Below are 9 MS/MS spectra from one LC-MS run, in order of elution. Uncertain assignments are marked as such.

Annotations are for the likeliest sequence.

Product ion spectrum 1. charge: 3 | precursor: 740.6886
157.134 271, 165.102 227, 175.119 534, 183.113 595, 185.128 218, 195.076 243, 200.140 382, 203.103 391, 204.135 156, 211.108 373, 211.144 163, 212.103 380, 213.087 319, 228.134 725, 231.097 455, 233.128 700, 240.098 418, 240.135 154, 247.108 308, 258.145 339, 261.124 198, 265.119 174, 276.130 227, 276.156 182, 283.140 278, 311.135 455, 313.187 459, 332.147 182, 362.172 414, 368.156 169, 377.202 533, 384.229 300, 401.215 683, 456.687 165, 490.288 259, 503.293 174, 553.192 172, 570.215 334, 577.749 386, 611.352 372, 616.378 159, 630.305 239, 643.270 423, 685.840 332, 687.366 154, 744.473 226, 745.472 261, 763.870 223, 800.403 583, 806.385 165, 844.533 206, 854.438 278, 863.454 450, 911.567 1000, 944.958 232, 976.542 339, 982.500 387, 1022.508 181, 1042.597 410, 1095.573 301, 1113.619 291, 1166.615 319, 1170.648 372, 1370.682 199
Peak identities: none
Leading candidate: unidentified

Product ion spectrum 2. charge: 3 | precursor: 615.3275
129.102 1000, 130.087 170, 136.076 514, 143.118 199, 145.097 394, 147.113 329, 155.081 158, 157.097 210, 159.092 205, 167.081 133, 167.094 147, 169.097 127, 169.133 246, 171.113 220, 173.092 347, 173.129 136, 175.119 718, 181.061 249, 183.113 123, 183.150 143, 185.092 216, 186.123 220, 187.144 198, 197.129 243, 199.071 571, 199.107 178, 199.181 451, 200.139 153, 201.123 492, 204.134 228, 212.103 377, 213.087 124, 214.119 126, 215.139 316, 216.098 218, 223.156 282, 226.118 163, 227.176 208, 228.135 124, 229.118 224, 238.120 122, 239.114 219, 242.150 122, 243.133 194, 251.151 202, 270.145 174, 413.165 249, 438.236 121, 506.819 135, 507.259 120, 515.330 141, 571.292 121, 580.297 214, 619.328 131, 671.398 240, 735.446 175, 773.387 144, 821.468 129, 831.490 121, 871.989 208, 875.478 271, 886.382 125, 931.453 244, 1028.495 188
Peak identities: none
Leading candidate: none found

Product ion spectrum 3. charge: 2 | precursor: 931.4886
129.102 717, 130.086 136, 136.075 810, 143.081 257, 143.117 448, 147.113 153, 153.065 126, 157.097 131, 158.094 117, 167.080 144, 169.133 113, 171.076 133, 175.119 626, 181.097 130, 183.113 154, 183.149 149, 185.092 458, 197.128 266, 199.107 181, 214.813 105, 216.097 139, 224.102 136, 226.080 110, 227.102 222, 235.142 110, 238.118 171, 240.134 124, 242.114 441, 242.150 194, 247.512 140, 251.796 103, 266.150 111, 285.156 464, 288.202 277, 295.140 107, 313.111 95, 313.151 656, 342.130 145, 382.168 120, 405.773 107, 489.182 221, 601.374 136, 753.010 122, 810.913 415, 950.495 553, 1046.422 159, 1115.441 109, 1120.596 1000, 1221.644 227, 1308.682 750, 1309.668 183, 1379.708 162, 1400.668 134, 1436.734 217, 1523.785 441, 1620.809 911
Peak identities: 1120.60 y9+, 1620.81 y15+, 136.08 imm Y, 1308.68 y11+, 313.15 internal PSGA, 175.12 y1+, 950.50 y7+, 185.09 internal PS, 242.11 internal PSG, 1523.79 y14+, 810.91 y15++, 288.20 y2+, 197.13 internal VP, 143.08 b2+, 1221.64 y10+, 1436.73 y13+, 242.15 b3+, 1379.71 y12+, 167.08 internal PS-H2O, 216.10 internal SGA, 224.10 internal PSG-H2O, 601.37 y5+, 157.10 internal PS-CO, 158.09 y1-NH3+, 169.13 internal VP-CO
Leading candidate: AAVPSGASTGIYE(+57.02)ALELR (prob. 70%) / AAVPSGASTGIYEALE(+57.02)LR (prob. 5%)

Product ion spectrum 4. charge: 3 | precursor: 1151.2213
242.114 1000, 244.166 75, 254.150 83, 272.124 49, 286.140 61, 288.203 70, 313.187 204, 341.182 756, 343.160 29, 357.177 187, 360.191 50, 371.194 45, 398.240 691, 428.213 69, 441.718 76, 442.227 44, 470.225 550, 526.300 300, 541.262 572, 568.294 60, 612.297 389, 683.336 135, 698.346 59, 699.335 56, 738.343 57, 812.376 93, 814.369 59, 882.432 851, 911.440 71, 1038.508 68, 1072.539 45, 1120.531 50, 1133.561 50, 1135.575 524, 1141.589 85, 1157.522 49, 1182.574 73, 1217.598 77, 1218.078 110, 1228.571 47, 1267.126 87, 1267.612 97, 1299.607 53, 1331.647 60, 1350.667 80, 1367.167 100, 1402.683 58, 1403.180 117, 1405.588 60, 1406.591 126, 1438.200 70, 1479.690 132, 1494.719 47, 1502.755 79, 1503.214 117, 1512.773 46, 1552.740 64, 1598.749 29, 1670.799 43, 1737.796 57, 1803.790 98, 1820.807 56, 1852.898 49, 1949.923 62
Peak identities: none
Leading candidate: none found

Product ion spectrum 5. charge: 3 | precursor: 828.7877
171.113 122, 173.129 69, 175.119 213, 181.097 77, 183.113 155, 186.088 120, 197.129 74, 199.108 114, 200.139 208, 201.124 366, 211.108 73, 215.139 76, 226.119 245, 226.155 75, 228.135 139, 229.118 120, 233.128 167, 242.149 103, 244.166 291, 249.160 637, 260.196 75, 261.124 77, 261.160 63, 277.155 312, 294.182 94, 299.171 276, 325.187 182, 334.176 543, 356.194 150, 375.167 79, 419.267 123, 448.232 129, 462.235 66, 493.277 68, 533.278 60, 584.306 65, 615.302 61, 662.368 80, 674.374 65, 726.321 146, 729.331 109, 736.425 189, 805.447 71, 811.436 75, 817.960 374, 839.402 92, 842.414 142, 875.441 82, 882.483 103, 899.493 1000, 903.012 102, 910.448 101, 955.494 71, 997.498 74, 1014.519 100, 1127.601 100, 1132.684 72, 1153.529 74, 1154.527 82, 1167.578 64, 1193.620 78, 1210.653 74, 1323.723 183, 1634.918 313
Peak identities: 899.49 b8+, 334.18 b2+, 299.17 internal GIQ, 175.12 y1+, 356.19 internal GIQG, 171.11 b1+, 882.48 b8-NH3+, 1014.52 y9+, 1127.60 y10+, 997.50 y9-NH3+, 462.24 internal YGIQ, 674.37 y6+, 615.30 b5-NH3+
Leading candidate: (+57.02)-LYGIQGIPTLIMLDPQGEVITR (prob. 20%) / LYGIQGIPTLIM(+57.02)LDPQGEVITR (prob. 10%)

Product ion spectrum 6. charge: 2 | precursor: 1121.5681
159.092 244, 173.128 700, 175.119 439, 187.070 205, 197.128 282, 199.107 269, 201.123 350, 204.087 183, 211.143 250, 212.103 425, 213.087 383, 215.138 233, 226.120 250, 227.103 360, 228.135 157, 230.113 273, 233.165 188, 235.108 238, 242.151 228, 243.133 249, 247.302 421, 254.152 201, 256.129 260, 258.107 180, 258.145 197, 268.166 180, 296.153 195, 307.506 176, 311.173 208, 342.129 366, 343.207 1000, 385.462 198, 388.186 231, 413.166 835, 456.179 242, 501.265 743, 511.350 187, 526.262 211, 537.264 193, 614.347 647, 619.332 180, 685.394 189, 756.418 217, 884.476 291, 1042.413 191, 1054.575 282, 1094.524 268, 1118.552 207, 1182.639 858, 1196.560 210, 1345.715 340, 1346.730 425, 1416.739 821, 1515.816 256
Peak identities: 1182.64 y13+, 413.17 internal PDEA, 1416.74 y15+, 501.27 y5+, 173.13 a2+, 614.35 y6+, 1346.73 y14+ 13C, 342.13 internal PDE, 227.10 y2-NH3+, 201.12 b2+, 1345.72 y14+, 884.48 y9+, 1054.58 y11+, 1515.82 y16+, 226.12 y2-H2O+, 388.19 y4+, 242.15 internal AVA, 756.42 y8+, 258.15 internal LSG, 685.39 y7+
Leading candidate: SINPDEAVAYGAAVQAAILSGD(-18.01)K (prob. 50%) / SINPDEAVAYGAAVQAAILS(-18.01)GDK (prob. 35%)
Protein match: Heat shock cognate 71 kDa protein (HSPA8, P11142)
Organism: Homo sapiens

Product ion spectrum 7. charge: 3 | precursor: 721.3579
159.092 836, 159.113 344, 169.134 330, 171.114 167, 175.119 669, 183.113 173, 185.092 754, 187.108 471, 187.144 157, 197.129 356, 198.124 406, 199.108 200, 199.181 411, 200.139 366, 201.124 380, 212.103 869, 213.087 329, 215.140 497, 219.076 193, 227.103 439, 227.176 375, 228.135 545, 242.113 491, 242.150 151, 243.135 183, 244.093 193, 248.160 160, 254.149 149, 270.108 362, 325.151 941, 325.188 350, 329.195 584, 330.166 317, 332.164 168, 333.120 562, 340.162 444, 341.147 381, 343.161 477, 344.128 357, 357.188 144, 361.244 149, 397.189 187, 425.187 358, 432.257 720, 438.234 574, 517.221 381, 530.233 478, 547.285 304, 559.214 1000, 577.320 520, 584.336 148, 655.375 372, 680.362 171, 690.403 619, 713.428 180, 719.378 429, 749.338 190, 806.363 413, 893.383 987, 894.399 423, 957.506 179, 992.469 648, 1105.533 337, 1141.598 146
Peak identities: 159.09 imm W, 690.40 y6+, 329.20 a2+, 577.32 y5+, 517.22 b3+, 171.11 b1+, 248.16 y2+, 361.24 y3+, 357.19 b2+
Leading candidate: (+57.02)-IWC(+57.02)FGPDGTGPNILTDITK (prob. 40%)

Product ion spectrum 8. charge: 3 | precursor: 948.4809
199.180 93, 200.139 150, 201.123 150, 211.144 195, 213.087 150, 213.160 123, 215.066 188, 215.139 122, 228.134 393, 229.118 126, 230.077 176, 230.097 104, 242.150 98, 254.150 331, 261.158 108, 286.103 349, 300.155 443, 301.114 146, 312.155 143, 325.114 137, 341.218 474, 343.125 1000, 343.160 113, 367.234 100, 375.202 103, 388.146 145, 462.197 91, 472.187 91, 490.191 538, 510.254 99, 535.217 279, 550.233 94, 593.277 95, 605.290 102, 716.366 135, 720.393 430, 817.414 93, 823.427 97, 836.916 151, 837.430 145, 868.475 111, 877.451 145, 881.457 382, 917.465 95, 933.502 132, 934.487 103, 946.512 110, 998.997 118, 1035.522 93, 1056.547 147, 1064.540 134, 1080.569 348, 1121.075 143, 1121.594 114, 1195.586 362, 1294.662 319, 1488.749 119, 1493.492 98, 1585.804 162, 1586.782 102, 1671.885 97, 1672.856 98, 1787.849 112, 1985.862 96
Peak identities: 343.13 b4+, 490.19 b5+, 341.22 internal LIN, 1195.59 y11+, 286.10 b3+, 1080.57 y10+, 1294.66 y12+, 215.07 b2+, 1585.80 y15+, 836.92 y16++, 1121.08 y21++, 325.11 b4-H2O+, 716.37 b7+, 1064.54 y20++, 933.50 y9+, 1488.75 y14+, 999.00 y19-NH3++, 1787.85 y17+, 1672.86 y16+, 462.20 a5+, 472.19 b5-H2O+
Leading candidate: (+42.01)-DGAGFLINLIDSPGHVDFSSEVTAALR (prob. 85%)
Protein match: Elongation factor 2 (EEF2, P13639)
Organism: Homo sapiens
Residues whose order the peaks leave open: D1-G2, N8-I10, G14-H15, S19-R27

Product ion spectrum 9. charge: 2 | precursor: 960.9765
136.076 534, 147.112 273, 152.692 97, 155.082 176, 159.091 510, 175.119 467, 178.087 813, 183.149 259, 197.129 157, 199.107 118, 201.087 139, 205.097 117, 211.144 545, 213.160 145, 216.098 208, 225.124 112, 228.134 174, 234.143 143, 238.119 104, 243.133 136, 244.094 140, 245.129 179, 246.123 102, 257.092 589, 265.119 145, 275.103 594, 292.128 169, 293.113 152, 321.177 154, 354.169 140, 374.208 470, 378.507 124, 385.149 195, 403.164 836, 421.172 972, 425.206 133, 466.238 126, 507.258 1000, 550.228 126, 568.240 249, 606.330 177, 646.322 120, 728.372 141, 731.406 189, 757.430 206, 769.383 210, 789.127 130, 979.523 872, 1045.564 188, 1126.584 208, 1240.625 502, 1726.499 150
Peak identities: 507.26 y4+, 421.17 b3+, 979.52 y8+, 403.16 b3-H2O+, 178.09 a1+, 275.10 b2-H2O+, 211.14 internal PI, 136.08 imm Y, 159.09 imm W, 1240.63 y10+, 374.21 internal PIY, 147.11 y1+, 183.15 internal PI-CO, 568.24 b4+, 769.38 y6+, 216.10 internal SQ, 1126.58 y9+, 245.13 internal FP, 606.33 y5+, 228.13 internal IN, 321.18 y3+, 293.11 b2+, 265.12 a2+, 234.14 y2+, 550.23 b4-H2O+
Leading candidate: (+42.01)-YSQFINFPIYVWSSK (prob. 85%)
Protein match: Endoplasmin (HSP90B1, P14625)
Organism: Homo sapiens
Residues whose order the peaks leave open: Y1-S2, P8-I9

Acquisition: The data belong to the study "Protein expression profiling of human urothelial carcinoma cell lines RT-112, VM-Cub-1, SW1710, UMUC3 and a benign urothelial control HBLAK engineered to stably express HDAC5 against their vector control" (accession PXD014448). Sampled organism(s): Homo sapiens. Sample details: strain: UM-UC-3; material: cultured cells; genotype: HDAC5 overexpression (lentiviral); health: urothelial carcinoma; medium: DMEM GlutaMAX with 10% fetal calf serum. Proteins were digested with trypsin. Data were collected with HCD fragmentation on Q Exactive.